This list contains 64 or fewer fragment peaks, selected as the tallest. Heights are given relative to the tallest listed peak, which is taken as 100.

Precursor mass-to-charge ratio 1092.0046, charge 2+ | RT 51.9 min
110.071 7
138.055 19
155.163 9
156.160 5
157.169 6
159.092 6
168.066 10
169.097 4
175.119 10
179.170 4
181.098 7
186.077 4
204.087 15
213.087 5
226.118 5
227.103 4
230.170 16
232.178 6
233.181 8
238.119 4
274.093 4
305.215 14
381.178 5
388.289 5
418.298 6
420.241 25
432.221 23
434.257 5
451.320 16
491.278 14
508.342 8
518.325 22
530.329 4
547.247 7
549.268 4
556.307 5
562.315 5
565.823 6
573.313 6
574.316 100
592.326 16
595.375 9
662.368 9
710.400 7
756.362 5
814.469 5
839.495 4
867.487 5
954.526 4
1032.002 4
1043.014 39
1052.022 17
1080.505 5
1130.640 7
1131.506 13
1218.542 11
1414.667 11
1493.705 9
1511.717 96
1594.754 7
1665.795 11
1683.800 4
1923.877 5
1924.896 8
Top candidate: (+304.21)-DAT(+79.97)PPVSPINMEDQER
Probability: 99%
Chemical formula: C82[13C]7H145N22[15N]2O35PS | Theoretical neutral mass: 2181.9938 Da | Precursor error: +0.4 ppm | Share of listed intensity explained: 54% | Bonds covered: 9 of 15 | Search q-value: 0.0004 | Observed mass: 2181.995 Da | Order taken from the database: P5-V6, P8-E12, Q14-E15
Explained peaks:
  175.119 y1
  305.215 intact tag
  420.241 b1
  432.221 y3
  491.278 b2
  547.247 y4
  574.316 b3-H3PO4
  756.362 y13²⁺
  867.487 b6-H3PO4
  954.526 b7-H3PO4
  1043.014 precursor-H3PO4²⁺
  1131.506 y9
  1218.542 y10
  1414.667 y12
  1493.705 y13-H2O
  1511.717 y13
  1594.754 y14-H3PO4
  1665.795 y15-H3PO4

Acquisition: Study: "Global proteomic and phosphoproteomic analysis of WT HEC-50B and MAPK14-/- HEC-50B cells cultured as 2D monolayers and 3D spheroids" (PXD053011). The biological source of the sample is Homo sapiens. The sample: strain: HEC-50B; material: cells; time: 12 days culture; extract: phosphopeptides (Fe-NTA enrichment); mixed conditions: wild type and MAPK14 knockout, 2D monolayer and 3D spheroid; fraction: 3. Peptides were produced with trypsin as the protease. Instrument: Orbitrap Exploris 480, HCD.